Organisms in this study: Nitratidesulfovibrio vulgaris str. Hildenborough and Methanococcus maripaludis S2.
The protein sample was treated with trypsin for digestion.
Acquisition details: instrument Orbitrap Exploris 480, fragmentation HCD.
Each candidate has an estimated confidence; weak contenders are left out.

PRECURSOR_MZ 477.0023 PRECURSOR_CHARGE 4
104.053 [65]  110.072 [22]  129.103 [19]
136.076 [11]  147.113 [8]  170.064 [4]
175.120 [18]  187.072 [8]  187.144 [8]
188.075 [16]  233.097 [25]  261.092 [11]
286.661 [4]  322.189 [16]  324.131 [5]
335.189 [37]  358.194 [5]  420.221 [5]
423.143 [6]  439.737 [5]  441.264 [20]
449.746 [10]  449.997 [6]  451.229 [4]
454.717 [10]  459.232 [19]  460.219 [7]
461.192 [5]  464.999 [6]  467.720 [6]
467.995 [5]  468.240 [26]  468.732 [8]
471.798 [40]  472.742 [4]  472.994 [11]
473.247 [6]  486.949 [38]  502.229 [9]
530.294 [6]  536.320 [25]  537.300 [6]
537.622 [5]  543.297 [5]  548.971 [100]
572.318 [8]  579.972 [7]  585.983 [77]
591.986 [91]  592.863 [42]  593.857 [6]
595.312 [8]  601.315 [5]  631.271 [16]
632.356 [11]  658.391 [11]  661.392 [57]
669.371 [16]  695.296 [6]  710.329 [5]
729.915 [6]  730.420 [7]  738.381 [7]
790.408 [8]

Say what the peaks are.
175.120 [y1], 658.391 [y6], 471.798 [y8²⁺], 536.320 [y9²⁺], 592.863 [y10²⁺], 661.392 [y11²⁺], 441.264 [y11³⁺], 729.915 [y12²⁺], 486.949 [y12³⁺], 548.971 [y14³⁺], 591.986 [y15³⁺], 261.092 [b2], 233.097 [a2], 472.742 [p-NH3⁴⁺], 187.072 [int. EG], 324.131 [int. GEH], 461.192 [int. GEHH], 104.053 [M immonium], 110.072 [H immonium], 730.420 [y12²⁺+i]

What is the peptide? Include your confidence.
MEGEHHIEKRPSIVSR [99%]

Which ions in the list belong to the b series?
b2.

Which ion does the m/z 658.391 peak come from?
The signal at m/z 658.391 corresponds to y6, namely the last 6 residues (PSIVSR), charge 1+.

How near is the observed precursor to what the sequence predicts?
The calculated value is m/z 476.9994, and the resulting error is +6.0 ppm.

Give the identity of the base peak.
Peak at m/z 548.971, assigned y14³⁺: the last 14 residues (GEHHIEKRPSIVSR), charge 3+.